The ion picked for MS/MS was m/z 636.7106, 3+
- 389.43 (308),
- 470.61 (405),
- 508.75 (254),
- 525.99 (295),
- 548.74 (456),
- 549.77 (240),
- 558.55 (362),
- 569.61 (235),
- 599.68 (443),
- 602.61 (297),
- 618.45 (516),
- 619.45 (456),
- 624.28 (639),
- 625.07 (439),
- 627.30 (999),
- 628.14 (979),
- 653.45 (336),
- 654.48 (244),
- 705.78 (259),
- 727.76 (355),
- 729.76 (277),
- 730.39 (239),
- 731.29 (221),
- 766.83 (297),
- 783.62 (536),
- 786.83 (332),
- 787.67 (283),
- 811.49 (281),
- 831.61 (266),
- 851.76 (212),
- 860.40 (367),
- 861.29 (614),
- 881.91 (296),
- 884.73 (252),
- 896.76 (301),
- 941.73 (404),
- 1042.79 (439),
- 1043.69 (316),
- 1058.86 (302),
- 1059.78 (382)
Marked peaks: 389.43: y3, 525.99: b10-H2O++, 599.68: y5, 727.76: y6, 783.62: b7, 881.91: b16++, 896.76: b8, 941.73: y8
Assignment: RPLTDAELATLKPILEK
Conf.: 0.99
Modifications: none | Molecular formula: C86H150N22O26 | Calculated mass: 1907.1092 Da | Intensity explained: 19% | Bond coverage: 7 of 16 | Precursor neutral mass: 1907.110 Da

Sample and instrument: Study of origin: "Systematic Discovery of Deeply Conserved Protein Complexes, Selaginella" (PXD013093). Organism(s): Selaginella moellendorffii. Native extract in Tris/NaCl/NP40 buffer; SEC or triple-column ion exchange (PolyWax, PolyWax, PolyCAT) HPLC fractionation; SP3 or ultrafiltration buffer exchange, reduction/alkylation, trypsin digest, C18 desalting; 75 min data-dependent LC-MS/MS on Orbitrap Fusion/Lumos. Sample conditions: run type: fraction series; material: green tissue; extract: native protein extract, size exclusion chromatography; fraction: SEC fraction 04. The enzyme used for digestion was trypsin. Instrument of acquisition: Orbitrap Fusion Lumos. Fragment masses are of low resolution, good to about 0.5 m/z.